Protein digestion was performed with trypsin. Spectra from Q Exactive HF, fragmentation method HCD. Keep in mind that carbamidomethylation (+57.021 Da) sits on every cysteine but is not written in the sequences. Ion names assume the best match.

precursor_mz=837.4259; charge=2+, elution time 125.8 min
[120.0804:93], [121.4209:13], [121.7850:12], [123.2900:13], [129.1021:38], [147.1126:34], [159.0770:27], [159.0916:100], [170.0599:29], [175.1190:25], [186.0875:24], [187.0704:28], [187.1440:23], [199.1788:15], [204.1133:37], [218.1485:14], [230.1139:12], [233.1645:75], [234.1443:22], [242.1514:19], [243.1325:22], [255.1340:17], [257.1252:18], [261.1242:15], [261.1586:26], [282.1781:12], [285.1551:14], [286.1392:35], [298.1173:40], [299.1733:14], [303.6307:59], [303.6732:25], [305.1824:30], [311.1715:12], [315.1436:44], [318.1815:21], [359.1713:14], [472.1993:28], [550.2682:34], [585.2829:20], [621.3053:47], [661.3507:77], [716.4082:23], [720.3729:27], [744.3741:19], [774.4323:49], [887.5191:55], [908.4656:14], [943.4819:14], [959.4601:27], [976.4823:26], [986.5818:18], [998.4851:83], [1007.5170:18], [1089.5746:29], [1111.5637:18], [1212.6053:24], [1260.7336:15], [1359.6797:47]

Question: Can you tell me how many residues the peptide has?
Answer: The peptide has 16 residues.

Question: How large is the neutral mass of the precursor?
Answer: 1672.837 Da, found by subtracting 1.00728 from the m/z and multiplying the difference by 2.

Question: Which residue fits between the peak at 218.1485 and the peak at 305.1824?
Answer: With a residue mass of 87.0320, serine (S) matches the gap of 87.0339.

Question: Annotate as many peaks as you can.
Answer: 129.1021: y1-18, 147.1126: y1, 159.0770: a2, 187.0704: b2, 218.1485: y2, 285.1551: internal-VAN, 286.1392: internal-LDG, 299.1733: internal-QVA, 305.1824: y3, 472.1993: b5, 550.2682: y5, 585.2829: b6, 621.3053: y6, 720.3729: y7, 959.4601: y9-17, 976.4823: y9, 1089.5746: y10

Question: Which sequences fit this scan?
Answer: DALDGLLQQVANMSAK
Match confidence: very strong, 99%

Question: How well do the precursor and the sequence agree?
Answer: m/z (calc) = 837.4300; error = -4.9 ppm.

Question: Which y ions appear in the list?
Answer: y1, y2, y3, y5, y6, y7, y9 and y10.

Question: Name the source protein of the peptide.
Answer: RNA polymerase II elongation factor ELL (ELL, P55199, Homo sapiens), residues 240 to 255.